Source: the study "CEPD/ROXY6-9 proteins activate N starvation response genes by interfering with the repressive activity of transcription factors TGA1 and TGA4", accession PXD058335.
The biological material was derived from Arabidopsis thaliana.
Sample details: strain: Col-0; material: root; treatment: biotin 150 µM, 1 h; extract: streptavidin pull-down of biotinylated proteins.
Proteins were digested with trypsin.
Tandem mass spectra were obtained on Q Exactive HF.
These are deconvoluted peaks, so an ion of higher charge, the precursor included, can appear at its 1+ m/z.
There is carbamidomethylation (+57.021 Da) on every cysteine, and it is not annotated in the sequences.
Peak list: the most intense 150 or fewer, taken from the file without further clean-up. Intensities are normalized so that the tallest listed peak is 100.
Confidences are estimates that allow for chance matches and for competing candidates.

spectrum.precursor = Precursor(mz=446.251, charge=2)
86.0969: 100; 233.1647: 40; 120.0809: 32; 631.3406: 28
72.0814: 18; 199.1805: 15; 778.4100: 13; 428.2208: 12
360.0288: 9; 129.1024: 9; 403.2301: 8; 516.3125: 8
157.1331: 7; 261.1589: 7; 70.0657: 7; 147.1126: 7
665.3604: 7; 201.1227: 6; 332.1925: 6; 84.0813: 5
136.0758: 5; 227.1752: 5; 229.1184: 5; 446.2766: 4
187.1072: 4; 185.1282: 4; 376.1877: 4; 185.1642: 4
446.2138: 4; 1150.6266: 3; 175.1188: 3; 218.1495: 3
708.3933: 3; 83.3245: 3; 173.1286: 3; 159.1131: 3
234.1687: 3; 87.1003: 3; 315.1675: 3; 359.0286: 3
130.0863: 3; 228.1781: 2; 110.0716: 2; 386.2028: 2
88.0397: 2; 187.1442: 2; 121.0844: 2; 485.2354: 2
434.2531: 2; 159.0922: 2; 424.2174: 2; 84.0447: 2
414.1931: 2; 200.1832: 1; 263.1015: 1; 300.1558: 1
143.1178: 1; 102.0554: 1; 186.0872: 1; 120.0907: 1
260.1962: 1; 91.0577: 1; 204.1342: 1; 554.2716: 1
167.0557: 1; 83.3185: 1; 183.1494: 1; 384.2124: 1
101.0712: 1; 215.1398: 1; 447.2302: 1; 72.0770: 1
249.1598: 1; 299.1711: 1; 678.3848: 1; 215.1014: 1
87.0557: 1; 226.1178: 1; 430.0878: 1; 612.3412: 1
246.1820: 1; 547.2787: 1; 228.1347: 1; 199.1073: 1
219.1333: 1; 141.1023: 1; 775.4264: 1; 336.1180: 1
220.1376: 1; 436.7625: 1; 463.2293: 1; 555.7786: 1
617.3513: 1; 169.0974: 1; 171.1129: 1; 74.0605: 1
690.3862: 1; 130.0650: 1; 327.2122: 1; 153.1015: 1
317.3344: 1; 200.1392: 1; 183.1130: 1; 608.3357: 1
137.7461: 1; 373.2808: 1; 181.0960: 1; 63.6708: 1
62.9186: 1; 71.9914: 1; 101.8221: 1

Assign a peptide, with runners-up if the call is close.
1) LFDIANAK (99%)

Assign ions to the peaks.
84.0813: Imm-K-NH3, 86.0969: Imm-L/I, 87.0557: Imm-N, 87.1003: Imm-L/I M+1, 88.0397: Imm-D, 120.0809: Imm-F, 121.0844: Imm-F M+1, 129.1024: y_1-H2O, 130.0863: y_1-NH3, 147.1126: y_1, 157.1331: internal IA-CO, 185.1282: internal IA, 186.0872: internal AN, 200.1392: y_2-H2O, 201.1227: y_2-NH3, 218.1495: y_2, 229.1184: internal DI, 233.1647: a_2, 234.1687: a_2 M+1, 261.1589: b_2, 263.1015: internal FD, 299.1711: internal IAN, 300.1558: internal DIA, 315.1675: y_3-NH3, 332.1925: y_3, 376.1877: b_3, 386.2028: y_4-NH3, 403.2301: y_4, 516.3125: y_5, 631.3406: y_6, 778.4100: y_7